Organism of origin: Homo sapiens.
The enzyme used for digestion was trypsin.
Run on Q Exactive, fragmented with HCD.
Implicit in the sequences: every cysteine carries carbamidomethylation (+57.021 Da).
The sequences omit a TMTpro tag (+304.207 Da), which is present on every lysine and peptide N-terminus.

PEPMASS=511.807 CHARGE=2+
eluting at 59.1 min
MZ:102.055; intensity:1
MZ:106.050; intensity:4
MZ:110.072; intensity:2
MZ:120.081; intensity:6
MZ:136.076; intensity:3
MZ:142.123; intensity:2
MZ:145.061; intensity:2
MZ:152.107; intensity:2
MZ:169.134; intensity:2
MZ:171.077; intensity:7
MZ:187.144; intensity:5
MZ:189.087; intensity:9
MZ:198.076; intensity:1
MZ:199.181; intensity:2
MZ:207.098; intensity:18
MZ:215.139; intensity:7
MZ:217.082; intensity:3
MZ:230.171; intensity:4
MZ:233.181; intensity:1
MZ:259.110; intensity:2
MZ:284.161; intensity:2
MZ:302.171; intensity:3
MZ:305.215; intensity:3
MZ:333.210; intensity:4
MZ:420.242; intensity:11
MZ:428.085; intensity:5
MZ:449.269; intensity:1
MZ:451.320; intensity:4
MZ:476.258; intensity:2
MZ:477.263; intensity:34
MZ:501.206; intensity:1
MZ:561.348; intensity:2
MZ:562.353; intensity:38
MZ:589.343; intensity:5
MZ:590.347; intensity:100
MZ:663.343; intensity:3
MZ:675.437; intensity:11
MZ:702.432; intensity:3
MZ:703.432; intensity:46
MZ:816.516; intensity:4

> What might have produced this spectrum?
DGLILTS (prob. 0.99)

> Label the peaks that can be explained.
106.050,y1
207.098,y2
420.242,b1
477.263,b2
590.347,b3
703.432,b4
816.516,b5
189.087,y2-H2O
302.171,y3-H2O
449.269,a2
562.353,a3
675.437,a4
187.144,internal LT-CO
215.139,internal LT
305.215,intact tag